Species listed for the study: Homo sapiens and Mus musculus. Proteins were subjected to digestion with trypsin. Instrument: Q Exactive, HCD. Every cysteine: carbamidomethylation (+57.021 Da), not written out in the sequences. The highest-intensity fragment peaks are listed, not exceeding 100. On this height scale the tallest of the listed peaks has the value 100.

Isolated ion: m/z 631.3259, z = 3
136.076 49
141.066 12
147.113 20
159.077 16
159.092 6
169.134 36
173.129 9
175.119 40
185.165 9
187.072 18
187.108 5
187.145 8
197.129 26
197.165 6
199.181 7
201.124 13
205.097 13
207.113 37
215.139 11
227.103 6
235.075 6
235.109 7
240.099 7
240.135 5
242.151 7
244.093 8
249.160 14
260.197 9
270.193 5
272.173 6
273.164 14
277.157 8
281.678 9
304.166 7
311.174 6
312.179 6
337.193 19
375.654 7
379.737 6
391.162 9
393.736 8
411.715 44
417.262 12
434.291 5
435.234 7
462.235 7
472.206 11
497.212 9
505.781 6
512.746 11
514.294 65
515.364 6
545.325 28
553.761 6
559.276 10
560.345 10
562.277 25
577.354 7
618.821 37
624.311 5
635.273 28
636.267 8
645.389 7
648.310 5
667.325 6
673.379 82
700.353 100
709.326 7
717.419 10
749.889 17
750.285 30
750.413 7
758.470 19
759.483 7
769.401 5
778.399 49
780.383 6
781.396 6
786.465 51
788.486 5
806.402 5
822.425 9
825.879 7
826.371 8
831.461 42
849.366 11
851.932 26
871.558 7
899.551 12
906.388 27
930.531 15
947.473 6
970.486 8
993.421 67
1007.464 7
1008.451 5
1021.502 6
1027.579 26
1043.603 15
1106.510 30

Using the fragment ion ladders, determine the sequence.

A neutral mass of 1890.956 Da follows from the precursor at m/z 631.3259 with charge 3+.

With water plus a proton (19.018) as the starting point, the y ladder from the C-terminus reads:
y1 175.119: +156.101 = R
y2 312.179: +137.060 = H
y3 472.206: +160.027 = C(+57.02)
y4 635.273: +163.067 = Y
y6 849.366: +214.093 = maybe D + V; order not shown
y7 906.388: +57.022 = G
y8 993.421: +87.033 = S
y9 1106.510: +113.089 = L/I
Difference between MH+ and the last y ion: 785.45 = an unassigned stretch

b series from the N-terminal end, starting value H+ (1.007):
b2 270.193: +269.186 = maybe L/I + R; order not shown
b3 417.262: +147.069 = F
b4 545.325: +128.063 = Q
b5 673.379: +128.054 = Q
b6 786.465: +113.086 = L/I
b7 899.551: +113.086 = L/I
b9 1043.603: +144.052 = maybe G + S; order not shown

Together the steps give [269.186]FQQLLSG[214.093]YCHR, with each open stretch written as its mass. I and L are not distinguished.

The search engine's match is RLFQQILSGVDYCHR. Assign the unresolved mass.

Gap 269.186 -> RL (269.185)
Gap 214.093 -> VD (214.095)
The whole peptide comes to 1890.952 Da, against 1890.956 measured.

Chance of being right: 0.99
Matched peaks:
* 136.076 = imm. Y
* 175.119 = y(1)
* 270.193 = b(2)
* 273.164 = b(4) 2+
* 312.179 = y(2)
* 337.193 = b(5) 2+
* 375.654 = y(5) 2+
* 393.736 = b(6) 2+
* 417.262 = b(3)
* 472.206 = y(3)
* 497.212 = y(8) 2+
* 545.325 = b(4)
* 553.761 = y(9) 2+
* 635.273 = y(4)
* 645.389 = a(5)
* 673.379 = b(5)
* 758.470 = a(6)
* 786.465 = b(6)
* 849.366 = y(6)
* 871.558 = a(7)
* 899.551 = b(7)
* 906.388 = y(7)
* 993.421 = y(8)
* 1043.603 = b(9)
* 1106.510 = y(9)
Looks chimeric with: SFPVNSDVGVLK, charge 2, m/z 631.35; its peaks: y(1) 147.113, b(2) 235.109, y(2) 260.197, y(7) 717.419, y(8) 831.461, y(9) 930.531, y(10) 1027.579